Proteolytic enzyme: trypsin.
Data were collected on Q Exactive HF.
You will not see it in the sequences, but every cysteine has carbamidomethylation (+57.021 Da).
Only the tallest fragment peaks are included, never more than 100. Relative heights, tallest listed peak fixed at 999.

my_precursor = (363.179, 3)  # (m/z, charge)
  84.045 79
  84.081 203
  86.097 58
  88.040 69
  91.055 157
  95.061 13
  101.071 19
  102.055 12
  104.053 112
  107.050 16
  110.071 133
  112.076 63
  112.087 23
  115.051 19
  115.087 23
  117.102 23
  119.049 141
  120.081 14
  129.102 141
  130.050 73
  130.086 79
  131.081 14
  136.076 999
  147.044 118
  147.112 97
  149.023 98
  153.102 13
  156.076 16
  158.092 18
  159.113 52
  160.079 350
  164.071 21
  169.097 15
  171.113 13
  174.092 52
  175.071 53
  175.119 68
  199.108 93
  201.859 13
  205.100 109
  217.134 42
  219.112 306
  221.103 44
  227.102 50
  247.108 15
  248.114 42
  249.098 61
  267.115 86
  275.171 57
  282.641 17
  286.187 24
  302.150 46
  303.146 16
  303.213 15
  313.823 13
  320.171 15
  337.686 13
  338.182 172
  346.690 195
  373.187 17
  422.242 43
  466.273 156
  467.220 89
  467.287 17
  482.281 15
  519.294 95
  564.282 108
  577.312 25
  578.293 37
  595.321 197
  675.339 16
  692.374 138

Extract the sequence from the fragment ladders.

The precursor appears at m/z 363.179 with charge 3+; its neutral mass is 1086.515 Da.

y ladder, read from the C-terminal end, beginning with water plus a proton (19.018):
y1 147.112: +128.094 = K
y2 303.213: +156.101 = R
y3 466.273: +163.060 = Y
y4 595.321: +129.048 = E
y5 692.374: +97.053 = P
Remainder from the last y ion to MH+: 395.15 = a stretch that the mass alone does not identify

Sequence with mass gaps: [gap 395.15]PEYRK.

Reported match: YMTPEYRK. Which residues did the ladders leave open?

The gap of 395.15 is YMT, calculated 395.151.
Total: 1086.517 Da calculated, 1086.515 Da from the precursor.

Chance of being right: 0.99
What each peak is: 84.045 immonium E-H2O; 84.081 immonium K-NH3; 102.055 immonium E; 104.053 immonium M; 112.087 immonium R-NH3; 129.102 y(1)-H2O; 130.086 y(1)-NH3; 136.076 immonium Y; 147.112 y(1); 171.113 internal-TP-CO; 199.108 internal-TP; 227.102 internal-PE; 267.115 a(2); 286.187 y(2)-NH3; 303.213 y(2); 320.171 internal-YR; 337.686 y(5)-H2O^2+; 338.182 y(5)-NH3^2+; 346.690 y(5)^2+; 466.273 y(3); 577.312 y(4)-H2O; 578.293 y(4)-NH3; 595.321 y(4); 675.339 y(5)-NH3; 692.374 y(5)